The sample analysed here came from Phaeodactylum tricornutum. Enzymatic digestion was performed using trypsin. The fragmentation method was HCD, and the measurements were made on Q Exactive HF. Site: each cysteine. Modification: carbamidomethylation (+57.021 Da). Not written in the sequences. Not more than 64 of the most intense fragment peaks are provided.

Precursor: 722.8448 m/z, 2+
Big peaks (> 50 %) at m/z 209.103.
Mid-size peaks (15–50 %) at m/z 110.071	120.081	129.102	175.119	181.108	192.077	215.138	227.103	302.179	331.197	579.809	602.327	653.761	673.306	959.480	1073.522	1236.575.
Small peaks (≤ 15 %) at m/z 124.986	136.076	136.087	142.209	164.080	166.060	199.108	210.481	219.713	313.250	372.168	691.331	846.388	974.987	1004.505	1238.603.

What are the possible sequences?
{"AHYNLEDLEGQR": "99%"}

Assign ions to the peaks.
209.103 (b2), 1236.575 (y10), 110.071 (imm H), 181.108 (a2), 1073.522 (y9), 602.327 (y5), 959.480 (y8), 175.119 (y1), 136.076 (imm Y), 372.168 (b3), 846.388 (y7)

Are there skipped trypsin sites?
No, none.

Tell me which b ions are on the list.
b2 and b3.

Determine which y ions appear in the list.
y1, y5, y7, y8, y9 and y10.